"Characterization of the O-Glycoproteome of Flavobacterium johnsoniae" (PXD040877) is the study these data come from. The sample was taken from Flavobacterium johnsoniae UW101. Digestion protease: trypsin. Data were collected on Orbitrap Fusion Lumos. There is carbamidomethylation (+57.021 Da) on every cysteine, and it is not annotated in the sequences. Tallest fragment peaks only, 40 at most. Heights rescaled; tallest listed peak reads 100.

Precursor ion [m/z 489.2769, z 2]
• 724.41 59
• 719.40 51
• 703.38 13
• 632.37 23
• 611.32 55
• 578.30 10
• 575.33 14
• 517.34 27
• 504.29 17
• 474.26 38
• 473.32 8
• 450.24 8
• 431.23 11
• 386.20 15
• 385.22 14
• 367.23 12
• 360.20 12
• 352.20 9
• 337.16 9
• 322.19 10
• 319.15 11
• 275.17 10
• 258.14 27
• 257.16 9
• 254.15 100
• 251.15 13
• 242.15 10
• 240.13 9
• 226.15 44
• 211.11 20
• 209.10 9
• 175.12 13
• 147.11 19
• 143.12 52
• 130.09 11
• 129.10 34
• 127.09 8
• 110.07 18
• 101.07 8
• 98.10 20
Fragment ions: {"254.15": "b2", "724.41": "y6", "611.32": "y5", "226.15": "a2", "474.26": "y4", "129.10": "y1-H2O", "258.14": "y2-NH3", "98.10": "a1", "147.11": "y1", "110.07": "Imm-H", "504.29": "b4", "386.20": "y3-NH3", "385.22": "y3-H2O", "575.33": "b5", "251.15": "IH internal", "703.38": "b6", "367.23": "b3", "130.09": "y1-NH3", "322.19": "IHA internal", "242.15": "QI internal", "275.17": "y2", "337.16": "HAQ internal", "352.20": "b6^2", "257.16": "y2-H2O", "209.10": "HA internal", "101.07": "Imm-Q", "450.24": "QIHA internal"}
Match: (+26)-VQIHAQQK
Estimated probability: 90%
Calculated mass: 976.5454 Da
Share of listed intensity explained: 70%
Backbone bonds with an ion: 6 of 7
Protein match: Polyribonucleotide nucleotidyltransferase (pnp, A5FJZ1)
Residues: 216-223
Taxon: Flavobacterium johnsoniae
Measured neutral mass: 976.539 Da